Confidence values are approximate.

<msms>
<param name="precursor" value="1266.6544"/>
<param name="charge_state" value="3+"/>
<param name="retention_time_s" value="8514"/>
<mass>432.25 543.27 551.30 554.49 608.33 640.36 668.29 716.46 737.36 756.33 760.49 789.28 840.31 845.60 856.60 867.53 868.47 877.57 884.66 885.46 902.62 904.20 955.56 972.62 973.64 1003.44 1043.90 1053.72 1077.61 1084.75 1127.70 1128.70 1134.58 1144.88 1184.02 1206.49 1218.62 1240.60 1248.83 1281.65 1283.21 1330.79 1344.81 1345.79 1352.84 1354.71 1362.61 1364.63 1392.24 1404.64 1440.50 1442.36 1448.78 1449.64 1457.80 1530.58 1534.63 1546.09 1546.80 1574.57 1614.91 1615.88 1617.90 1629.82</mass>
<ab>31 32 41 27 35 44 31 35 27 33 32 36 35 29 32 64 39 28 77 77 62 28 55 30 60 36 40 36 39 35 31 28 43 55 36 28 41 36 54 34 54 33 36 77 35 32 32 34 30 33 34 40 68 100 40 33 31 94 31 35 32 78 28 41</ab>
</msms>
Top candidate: TSNWAQTLPPEQRPTFTQVASLAETAQQVNAVWK
Posterior probability: 90%
Chemical formula: C169H261N47O53 | Mass error: +6.3 ppm | Matched intensity: 20% | From protein: Pyridoxal phosphate phosphatase YbhA (ybhA, P21829) | Location: 124-157
Fragment assignments: y3 at 432.25, y6 at 716.46, y9 at 1043.90, y10 at 1144.88, y12 at 1344.81, y13 at 1457.80, y15 at 1615.88, y26++ at 1448.78, b8 at 902.62, b20++ at 1127.70, b15-H2O++ at 845.60, y8 or y18++ at 972.62

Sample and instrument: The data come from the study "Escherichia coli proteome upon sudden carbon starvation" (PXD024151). The sample originates from Escherichia coli. Sample details: material: cells. Proteins were digested with trypsin. Fragmentation by CID; spectra measured on LTQ Orbitrap Elite. Fragment tolerance: 0.5 m/z.